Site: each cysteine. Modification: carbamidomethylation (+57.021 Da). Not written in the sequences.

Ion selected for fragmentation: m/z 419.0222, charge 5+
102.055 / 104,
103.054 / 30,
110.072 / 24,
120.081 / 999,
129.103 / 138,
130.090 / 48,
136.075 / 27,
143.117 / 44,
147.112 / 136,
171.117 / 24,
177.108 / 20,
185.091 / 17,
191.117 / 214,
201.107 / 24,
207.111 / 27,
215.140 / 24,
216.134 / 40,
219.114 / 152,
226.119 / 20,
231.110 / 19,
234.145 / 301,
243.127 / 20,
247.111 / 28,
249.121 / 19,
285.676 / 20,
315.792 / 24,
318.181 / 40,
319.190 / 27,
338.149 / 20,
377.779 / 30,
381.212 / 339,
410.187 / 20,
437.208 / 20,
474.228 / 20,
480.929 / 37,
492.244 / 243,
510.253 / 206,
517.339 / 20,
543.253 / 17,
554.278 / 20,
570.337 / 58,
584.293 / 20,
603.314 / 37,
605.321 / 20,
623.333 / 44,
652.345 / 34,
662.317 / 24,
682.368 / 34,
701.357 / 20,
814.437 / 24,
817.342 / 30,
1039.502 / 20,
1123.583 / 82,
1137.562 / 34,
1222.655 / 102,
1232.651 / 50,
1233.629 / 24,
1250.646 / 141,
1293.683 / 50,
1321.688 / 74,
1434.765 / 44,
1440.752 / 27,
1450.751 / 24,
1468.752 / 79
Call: FAVAEHNKKENSLLEFSK, probability 0.90
Modified residues: none
Error: -2.4 ppm
From protein: Cysteine proteinase inhibitor (E5676_scaffold16G00640, A0A5A7UKU2)
Taxon: Cucumis melo
Observed mass: 2090.075 Da
Order not fixed by the main ion series: F1-A2, A4-L13
Fragment matches:
102.055,Imm-E
110.072,Imm-H
120.081,Imm-F
129.103,y1-H2O
147.112,y1
191.117,a2
216.134,y2-H2O
219.114,b2
234.145,y2
318.181,b3
381.212,y3
492.244,y4-H2O
510.253,y4
605.321,y5-H2O
623.333,y5
1137.562,b10-NH3
1250.646,b11-H2O
1440.752,a13
1450.751,b13-H2O
1468.752,b13

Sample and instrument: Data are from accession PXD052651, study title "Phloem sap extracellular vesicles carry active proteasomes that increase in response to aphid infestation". Derived from Cucumis melo var. momordica. Sample conditions: material: phloem sap extracellular vesicles. Digest: trypsin. Instrument = TripleTOF 5600.